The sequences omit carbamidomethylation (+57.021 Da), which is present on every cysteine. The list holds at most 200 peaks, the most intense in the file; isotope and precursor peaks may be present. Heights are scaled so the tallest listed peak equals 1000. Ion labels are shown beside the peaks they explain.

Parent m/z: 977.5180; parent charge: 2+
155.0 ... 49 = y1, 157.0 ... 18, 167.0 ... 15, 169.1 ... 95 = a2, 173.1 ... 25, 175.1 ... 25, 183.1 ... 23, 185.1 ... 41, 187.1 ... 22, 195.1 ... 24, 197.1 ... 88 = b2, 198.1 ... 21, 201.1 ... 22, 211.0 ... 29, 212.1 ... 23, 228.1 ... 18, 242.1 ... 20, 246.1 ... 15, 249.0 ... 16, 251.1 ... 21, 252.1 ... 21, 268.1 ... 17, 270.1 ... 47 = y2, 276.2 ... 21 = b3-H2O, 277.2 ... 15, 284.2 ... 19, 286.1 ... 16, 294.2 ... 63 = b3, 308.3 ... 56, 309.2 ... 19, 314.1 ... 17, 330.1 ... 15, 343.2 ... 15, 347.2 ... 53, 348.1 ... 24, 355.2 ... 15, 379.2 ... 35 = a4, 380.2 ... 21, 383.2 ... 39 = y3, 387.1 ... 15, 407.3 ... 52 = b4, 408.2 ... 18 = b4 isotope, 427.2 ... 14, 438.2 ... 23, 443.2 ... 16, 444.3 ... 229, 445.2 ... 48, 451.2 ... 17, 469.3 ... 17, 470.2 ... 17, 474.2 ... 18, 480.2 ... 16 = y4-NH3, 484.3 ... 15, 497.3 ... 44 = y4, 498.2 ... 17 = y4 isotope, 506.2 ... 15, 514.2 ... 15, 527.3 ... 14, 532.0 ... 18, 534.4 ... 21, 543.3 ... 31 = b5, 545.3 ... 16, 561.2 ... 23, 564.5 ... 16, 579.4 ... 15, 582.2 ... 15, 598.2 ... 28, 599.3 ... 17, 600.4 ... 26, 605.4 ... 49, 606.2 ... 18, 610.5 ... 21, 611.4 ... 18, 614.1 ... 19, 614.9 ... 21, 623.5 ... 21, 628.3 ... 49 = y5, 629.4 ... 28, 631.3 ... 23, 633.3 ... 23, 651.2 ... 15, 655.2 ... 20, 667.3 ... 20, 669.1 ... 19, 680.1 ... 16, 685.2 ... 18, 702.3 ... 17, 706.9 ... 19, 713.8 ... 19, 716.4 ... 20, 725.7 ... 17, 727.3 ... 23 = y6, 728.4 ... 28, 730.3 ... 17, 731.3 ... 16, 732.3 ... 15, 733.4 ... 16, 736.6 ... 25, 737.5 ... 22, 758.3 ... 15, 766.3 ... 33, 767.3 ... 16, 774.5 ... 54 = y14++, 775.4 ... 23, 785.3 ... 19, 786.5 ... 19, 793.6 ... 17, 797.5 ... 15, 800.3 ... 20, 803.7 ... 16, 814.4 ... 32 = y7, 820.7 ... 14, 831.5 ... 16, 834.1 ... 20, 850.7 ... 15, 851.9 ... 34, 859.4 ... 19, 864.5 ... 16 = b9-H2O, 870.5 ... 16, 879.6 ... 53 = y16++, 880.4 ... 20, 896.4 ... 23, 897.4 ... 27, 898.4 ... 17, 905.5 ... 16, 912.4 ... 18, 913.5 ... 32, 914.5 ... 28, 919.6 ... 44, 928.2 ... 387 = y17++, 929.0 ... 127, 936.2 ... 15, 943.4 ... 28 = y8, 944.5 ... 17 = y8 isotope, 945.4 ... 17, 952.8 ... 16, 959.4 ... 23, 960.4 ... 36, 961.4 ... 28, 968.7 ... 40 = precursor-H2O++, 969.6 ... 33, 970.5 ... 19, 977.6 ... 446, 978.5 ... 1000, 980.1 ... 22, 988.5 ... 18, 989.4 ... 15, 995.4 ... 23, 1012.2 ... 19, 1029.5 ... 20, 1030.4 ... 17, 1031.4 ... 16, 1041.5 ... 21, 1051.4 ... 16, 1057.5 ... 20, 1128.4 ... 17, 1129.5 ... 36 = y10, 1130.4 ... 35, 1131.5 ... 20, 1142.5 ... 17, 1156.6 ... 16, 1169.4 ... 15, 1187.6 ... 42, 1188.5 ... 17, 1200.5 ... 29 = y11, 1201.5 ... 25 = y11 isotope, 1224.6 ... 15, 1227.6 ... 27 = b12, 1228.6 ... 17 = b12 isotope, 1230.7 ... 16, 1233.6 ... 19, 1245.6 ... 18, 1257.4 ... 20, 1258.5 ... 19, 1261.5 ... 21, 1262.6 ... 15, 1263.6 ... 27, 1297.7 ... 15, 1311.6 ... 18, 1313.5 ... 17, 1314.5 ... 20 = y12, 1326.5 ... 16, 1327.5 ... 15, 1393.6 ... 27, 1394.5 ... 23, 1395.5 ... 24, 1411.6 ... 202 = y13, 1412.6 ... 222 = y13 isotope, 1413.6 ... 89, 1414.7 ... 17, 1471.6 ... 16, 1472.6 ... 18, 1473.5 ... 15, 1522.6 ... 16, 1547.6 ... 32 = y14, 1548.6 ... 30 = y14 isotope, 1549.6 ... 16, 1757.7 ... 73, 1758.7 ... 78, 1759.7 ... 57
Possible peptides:
#1 VPPIK(+8.01)PNAGEESVMNLDK(+8.01) [0.99]
Modified residues: a heavy SILAC label on K5 and a heavy SILAC label on K18
Theoretical neutral mass: 1953.0212 Da
Bonds covered: 16 of 17
Organism: Homo sapiens
Measured neutral mass: 1953.021 Da
Order not fixed by the main ion series: G9-E10

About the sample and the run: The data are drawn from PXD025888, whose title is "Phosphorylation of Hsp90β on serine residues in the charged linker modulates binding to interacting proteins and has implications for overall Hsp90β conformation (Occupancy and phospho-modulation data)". The origin of the sample is Homo sapiens. Measured on Orbitrap Fusion. Expect fragment mass errors of up to 0.5 m/z.